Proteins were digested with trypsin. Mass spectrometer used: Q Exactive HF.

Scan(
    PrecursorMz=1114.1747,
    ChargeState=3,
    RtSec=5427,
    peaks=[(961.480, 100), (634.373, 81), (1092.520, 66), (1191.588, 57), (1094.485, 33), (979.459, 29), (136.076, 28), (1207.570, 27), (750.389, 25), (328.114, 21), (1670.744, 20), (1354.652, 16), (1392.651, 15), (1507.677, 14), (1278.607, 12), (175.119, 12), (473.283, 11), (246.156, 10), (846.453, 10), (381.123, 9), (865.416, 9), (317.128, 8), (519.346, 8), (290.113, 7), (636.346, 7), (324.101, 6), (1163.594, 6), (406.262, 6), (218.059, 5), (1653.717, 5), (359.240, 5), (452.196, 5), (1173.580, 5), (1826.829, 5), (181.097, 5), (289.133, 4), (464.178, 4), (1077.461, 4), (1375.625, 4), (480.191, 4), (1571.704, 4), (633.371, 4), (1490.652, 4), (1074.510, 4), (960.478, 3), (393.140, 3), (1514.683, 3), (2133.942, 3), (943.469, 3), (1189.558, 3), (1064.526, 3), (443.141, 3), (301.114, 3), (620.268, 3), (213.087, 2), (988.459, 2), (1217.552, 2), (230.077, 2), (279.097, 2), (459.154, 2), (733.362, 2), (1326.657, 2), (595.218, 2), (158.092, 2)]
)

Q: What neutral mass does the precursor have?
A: First m/z − 1.00728, then × 3: 3339.502 Da.

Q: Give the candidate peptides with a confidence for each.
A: (+304.21)-TLDPDDMVYC(+57.02)GVYDNALDNDNYNLAR, high

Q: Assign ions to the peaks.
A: {"y1+": 175.119, "y2+": 246.156, "y3+": 359.240, "y4+": 473.283, "y5+": 636.346, "y6+": 750.389, "y7+": 865.416, "y8+": 979.459, "y9+": 1094.485, "y10+": 1207.570, "y11+": 1278.607, "y12+": 1392.651, "y13+": 1507.677, "y16+": 1826.829, "b1+": 406.262, "b2+": 519.346, "b3+": 634.373, "b5+": 846.453, "b6+": 961.480, "b7+": 1092.520, "b8+": 1191.588, "b9+": 1354.652, "b10+": 1514.683, "b11+": 1571.704, "b16+": 2133.942, "y1-NH3+": 158.092, "y6-NH3+": 733.362, "y9-NH3+": 1077.461, "y10-H2O+": 1189.558, "y12-NH3+": 1375.625, "y13-NH3+": 1490.652, "y14-NH3+": 1653.717, "b6-H2O+": 943.469, "b7-H2O+": 1074.510, "b8-H2O+": 1173.580, "a7+": 1064.526, "a8+": 1163.594, "a9+": 1326.657, "int DP": 213.087, "int C(+57.02)G": 218.059, "int DN": 230.077, "int YD": 279.097, "int DNA": 301.114, "int C(+57.02)GV": 317.128, "int YC(+57.02)": 324.101, "int DPD": 328.114, "int YC(+57.02)G": 381.123, "int YDN": 393.140, "int DPDD": 443.141, "int PDDM": 459.154, "int YDNA": 464.178, "int VYC(+57.02)G": 480.191, "immonium Y": 136.076}

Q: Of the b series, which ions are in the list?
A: b1, b2, b3, b5, b6, b7, b8, b9, b10, b11 and b16.

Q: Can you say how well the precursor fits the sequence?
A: Computed m/z 1114.1734, giving +1.1 ppm error.